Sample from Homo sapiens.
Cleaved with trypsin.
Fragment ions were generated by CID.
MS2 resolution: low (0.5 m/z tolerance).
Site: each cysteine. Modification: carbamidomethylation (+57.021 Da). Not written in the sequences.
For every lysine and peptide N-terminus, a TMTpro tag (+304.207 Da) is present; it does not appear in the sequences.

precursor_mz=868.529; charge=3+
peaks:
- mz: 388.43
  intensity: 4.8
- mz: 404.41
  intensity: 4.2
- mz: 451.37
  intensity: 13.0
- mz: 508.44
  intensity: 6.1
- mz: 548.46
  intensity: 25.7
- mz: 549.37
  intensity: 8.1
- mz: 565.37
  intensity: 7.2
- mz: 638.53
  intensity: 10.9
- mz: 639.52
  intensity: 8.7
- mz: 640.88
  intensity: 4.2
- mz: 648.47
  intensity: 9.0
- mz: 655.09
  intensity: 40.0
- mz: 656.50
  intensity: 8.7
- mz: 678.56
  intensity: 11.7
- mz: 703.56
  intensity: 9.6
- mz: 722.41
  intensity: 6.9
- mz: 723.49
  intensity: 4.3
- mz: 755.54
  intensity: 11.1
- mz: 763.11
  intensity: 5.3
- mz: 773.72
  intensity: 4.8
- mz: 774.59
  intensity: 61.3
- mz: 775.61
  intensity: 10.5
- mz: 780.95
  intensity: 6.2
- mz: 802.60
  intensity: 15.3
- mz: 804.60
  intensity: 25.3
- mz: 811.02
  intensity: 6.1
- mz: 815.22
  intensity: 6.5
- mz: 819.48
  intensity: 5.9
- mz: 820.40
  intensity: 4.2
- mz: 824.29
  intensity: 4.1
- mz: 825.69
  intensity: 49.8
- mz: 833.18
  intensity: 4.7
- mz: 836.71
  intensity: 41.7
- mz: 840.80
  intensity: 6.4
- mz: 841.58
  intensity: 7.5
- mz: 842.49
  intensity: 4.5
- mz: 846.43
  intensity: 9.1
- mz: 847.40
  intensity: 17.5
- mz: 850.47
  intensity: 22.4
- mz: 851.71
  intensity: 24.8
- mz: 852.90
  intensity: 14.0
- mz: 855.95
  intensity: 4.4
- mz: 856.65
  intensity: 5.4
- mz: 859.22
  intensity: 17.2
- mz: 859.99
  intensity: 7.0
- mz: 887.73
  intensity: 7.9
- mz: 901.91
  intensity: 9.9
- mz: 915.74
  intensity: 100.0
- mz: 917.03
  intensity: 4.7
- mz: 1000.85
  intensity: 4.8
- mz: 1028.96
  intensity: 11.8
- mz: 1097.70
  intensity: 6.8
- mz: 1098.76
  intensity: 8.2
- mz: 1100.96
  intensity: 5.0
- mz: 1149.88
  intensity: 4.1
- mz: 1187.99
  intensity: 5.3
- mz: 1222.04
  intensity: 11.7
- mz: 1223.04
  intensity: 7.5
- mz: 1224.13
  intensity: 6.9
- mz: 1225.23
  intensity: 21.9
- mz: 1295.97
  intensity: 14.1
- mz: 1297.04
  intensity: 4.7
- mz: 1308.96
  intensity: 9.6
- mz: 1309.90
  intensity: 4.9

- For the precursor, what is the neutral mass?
  2602.565 Da = 3 × (m/z − 1.00728).

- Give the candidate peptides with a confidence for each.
  VQESQKPPTLIPEPK
Confidence: 0.99
Lower-ranked matches: -

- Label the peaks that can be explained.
  451.37 [y1], 548.46 [y2], 774.59 [y4], 887.73 [y5], 1000.85 [y6], 1295.97 [y9], 648.47 [y9(2+)], 1100.96 [y14(2+)], 404.41 [b1], 1308.96 [b6], 655.09 [b6(2+)], 703.56 [b7(2+)], 802.60 [b9(2+)], 859.22 [b10(2+)], 915.74 [b11(2+)], 1028.96 [b13(2+)], 549.37 [y2 13C], 775.61 [y4 13C], 1297.04 [y9 13C], 1309.90 [b6 13C]

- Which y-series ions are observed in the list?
  y1, y2, y4, y5, y6, y9 and y14.

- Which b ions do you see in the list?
  b1, b6, b7, b9, b10, b11 and b13.